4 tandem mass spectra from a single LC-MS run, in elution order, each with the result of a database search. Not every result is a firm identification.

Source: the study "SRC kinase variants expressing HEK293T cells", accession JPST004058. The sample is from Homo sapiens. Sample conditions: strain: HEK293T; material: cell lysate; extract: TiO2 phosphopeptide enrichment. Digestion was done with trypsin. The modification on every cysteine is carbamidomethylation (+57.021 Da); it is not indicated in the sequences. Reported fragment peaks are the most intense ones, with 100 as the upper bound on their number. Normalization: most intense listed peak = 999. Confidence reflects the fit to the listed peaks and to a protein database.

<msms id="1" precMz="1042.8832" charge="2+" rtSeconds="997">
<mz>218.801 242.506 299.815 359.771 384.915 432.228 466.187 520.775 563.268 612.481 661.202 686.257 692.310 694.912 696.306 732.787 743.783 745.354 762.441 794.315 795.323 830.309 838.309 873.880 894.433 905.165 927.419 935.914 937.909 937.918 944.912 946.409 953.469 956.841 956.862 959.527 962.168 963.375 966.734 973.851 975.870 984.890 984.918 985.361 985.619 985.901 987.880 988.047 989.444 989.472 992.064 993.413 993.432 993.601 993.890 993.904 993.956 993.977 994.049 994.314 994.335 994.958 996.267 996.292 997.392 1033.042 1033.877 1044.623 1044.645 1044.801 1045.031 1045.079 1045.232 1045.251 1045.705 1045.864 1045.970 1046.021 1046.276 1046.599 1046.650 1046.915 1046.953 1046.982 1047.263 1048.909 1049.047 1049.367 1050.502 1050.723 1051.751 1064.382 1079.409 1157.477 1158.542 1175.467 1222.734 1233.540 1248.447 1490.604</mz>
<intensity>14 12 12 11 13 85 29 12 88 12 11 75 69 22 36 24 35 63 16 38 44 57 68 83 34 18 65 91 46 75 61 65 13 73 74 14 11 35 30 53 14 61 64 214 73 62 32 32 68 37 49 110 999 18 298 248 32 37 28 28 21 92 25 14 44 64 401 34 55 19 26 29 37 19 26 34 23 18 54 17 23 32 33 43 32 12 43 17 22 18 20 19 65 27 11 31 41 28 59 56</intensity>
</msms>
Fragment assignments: 432.23 y4 | 686.26 y6 +SS[Phospho] | 830.31 y8 +SG | 1490.60 y13 | 794.32 y14++ +P | 956.86 y17++ +SGT[Phospho] | 985.36 y18++ +G | 838.31 b8 | 743.78 b14++ | 1157.48 b11-H3PO4 | 993.89 p-H3PO4++ | 1033.88 p-H2O++
Best hit: DGSGT[Phospho]PSRHS[Phospho]LSGSS[Phospho]PGMK, 0.15; DGS[Phospho]GTPSRHS[Phospho]LSGSS[Phospho]PGMK, 0.15; DGSGT[Phospho]PSRHS[Phospho]LSGS[Phospho]SPGMK, 0.05
These differ only in where the modification sits.

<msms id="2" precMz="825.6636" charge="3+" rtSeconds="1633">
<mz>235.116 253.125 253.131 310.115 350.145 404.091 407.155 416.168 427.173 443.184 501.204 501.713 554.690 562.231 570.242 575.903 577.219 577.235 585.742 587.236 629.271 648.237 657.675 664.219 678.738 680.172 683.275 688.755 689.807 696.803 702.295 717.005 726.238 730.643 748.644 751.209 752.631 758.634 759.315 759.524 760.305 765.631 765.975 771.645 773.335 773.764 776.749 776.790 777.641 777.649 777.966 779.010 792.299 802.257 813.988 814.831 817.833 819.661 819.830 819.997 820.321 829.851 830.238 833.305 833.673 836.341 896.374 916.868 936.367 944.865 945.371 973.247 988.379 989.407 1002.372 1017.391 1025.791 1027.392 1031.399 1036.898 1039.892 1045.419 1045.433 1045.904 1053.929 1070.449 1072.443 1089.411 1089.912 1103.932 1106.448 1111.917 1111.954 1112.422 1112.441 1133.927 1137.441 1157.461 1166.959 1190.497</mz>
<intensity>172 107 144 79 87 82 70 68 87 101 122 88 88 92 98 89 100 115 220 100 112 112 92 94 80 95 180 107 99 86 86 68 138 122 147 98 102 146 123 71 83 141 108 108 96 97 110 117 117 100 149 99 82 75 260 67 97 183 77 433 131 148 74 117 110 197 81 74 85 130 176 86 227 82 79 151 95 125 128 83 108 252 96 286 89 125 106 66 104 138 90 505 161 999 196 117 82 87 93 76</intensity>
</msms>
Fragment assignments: 253.13 y2 +PH | 562.23 y5 +HGD | 944.87 y18++ | 988.38 y19++ +S | 1045.42 y21++ +GG | 1137.44 y23++ +PS | 758.63 y23+++ | 777.64 y24+++ +G | 443.18 b6 | 587.24 b8 +GS | 1111.92 b24++ | 235.12 y2-H2O | 350.15 y3-H2O | 936.37 y18-NH3++ | 1036.90 y21-NH3++ | 1157.46 y24-NH3++ | 683.28 b10-H2O | 1017.39 b22-NH3++ | 1045.90 b23-NH3++ | 819.66 p-H2O+++ | 820.00 p-NH3+++ | 310.12 int. HGD | 945.37 y18++ iso1 | 1112.42 b24++ iso1
Best hit: GSGPSGGSGGGANGTSFSY[Phospho]TFHGDPH, 0.60

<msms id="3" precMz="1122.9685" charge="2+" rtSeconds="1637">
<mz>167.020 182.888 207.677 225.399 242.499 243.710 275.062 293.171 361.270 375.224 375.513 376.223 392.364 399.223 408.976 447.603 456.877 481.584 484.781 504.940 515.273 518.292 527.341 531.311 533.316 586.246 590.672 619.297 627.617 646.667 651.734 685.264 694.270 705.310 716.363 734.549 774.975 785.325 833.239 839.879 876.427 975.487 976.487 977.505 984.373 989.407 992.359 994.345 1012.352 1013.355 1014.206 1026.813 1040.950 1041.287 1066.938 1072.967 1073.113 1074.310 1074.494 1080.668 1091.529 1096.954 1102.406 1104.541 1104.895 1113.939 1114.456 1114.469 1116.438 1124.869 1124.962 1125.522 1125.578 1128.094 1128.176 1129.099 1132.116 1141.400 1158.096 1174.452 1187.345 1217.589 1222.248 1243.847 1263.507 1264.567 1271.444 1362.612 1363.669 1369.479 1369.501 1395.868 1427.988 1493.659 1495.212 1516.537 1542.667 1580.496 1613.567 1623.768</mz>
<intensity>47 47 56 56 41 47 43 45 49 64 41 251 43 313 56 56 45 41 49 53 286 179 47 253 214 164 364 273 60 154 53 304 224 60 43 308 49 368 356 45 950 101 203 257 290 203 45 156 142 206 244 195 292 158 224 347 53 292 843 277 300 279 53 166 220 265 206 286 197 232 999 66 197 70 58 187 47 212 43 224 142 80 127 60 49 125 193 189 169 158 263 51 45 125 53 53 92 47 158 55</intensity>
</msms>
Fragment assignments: 375.22 y3 +EVK | 531.31 y5 +GV | 876.43 y8 +DET | 975.49 y9 +V | 1104.54 y10 +E | 1362.61 y12 +EE | 1012.35 b8 | 1141.40 b9 +E | 1369.50 b11 +EV | 1613.57 b13 +DE | 785.33 b7-H3PO4 | 994.35 b8-H2O | 1114.46 p-NH3++
Best hit: T[Phospho]VQEESEEEEVDETGVEVK, 0.40; TVQEES[Phospho]EEEEVDETGVEVK, 0.30
These differ only in where the modification sits.

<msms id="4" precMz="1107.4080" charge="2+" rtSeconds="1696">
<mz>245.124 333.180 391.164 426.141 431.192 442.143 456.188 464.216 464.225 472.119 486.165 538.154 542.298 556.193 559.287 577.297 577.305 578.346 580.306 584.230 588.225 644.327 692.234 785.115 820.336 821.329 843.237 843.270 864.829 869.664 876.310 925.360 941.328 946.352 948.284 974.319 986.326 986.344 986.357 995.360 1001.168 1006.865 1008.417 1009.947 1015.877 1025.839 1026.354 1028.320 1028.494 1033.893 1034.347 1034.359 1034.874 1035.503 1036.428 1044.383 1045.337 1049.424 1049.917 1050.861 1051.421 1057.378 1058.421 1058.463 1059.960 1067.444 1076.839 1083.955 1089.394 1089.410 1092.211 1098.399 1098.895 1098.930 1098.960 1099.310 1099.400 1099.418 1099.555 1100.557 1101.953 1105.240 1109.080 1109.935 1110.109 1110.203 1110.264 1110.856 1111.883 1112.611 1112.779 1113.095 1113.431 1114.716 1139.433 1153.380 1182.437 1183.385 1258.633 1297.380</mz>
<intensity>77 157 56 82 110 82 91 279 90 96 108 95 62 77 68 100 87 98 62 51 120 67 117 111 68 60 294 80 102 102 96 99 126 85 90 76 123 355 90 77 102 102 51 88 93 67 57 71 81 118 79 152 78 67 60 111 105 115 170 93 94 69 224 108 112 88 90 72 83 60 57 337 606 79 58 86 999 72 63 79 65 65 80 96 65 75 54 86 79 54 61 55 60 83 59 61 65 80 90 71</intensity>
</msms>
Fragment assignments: 333.18 y3 +ADK | 464.22 y4 +M | 577.31 y5 +I | 820.34 y6 +Y[Phospho] | 864.83 y13++ | 986.34 y14++ +Y[Phospho] | 1050.86 y15++ +E | 486.17 b3 +LEY[Phospho] | 843.24 b5 +NY[Phospho] | 941.33 b13++ | 1034.36 b15++ +AD | 559.29 y5-H2O | 1025.84 b15-NH3++ | 1058.42 p-H3PO4++ | 1098.40 p-H2O++ | 1098.90 p-NH3++ | 456.19 int. VY[Phospho]I
Best hit: LEY[Phospho]NY[Phospho]NSHNVY[Phospho]IMADK, 0.95
Error: +1.6 ppm | Order not shown by the fragments: N4-Y5, N6-V10, A14-D15